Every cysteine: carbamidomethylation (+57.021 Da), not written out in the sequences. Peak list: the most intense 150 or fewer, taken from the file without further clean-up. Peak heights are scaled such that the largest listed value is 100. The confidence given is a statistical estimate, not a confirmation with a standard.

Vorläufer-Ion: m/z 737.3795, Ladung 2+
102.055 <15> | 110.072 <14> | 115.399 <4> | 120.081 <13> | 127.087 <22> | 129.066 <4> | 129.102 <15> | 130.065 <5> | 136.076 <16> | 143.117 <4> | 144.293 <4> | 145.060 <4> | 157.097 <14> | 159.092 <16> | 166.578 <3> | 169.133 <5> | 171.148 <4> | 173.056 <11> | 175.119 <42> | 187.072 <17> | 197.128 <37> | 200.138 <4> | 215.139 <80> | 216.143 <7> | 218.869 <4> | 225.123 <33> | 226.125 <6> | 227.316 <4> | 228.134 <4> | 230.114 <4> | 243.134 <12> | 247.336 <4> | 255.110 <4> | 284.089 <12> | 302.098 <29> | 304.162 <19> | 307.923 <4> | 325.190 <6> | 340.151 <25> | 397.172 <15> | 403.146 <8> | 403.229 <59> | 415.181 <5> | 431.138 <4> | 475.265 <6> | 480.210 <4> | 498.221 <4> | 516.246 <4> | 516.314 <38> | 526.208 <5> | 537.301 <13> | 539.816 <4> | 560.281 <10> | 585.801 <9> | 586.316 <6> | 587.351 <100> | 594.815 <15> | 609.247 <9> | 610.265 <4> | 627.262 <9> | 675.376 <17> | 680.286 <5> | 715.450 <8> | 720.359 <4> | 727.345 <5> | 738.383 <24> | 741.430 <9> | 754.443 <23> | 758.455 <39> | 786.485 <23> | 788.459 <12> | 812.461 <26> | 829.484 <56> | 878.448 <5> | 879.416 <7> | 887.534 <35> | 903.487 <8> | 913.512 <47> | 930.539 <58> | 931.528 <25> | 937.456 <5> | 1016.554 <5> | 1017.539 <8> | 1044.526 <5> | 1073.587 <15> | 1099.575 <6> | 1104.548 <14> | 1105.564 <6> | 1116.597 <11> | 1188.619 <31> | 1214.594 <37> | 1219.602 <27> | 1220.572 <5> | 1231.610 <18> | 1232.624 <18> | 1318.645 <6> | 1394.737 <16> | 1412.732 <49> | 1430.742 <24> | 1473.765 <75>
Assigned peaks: -
Candidate peptides: unassigned
Precursor neutral mass: 1472.744 Da

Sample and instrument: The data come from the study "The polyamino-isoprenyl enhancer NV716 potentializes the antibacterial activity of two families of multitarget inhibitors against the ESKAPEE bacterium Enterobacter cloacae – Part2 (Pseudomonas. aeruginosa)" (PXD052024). The origin of the sample is Pseudomonas aeruginosa BWHPSA046. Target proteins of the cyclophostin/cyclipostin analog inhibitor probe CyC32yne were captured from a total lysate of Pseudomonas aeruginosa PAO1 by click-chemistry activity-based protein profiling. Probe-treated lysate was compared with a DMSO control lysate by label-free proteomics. Lysate (1 mg/mL) incubated with CyC32yne 200 µM or DMSO overnight; click reaction with desthiobiotin-PEG3-azide; acetone precipitation; streptavidin enrichment; in-gel trypsin digestion; nanoLC-MS/MS on Q Exactive Plus (HCD). Sample conditions: strain: PAO1; material: total cell lysate; extract: streptavidin enrichment of desthiobiotin-clicked proteins. Protease: trypsin. The experiment used Q Exactive Plus as its mass spectrometer. Where isotope peaks gave a fragment's charge, it was converted to its singly charged m/z.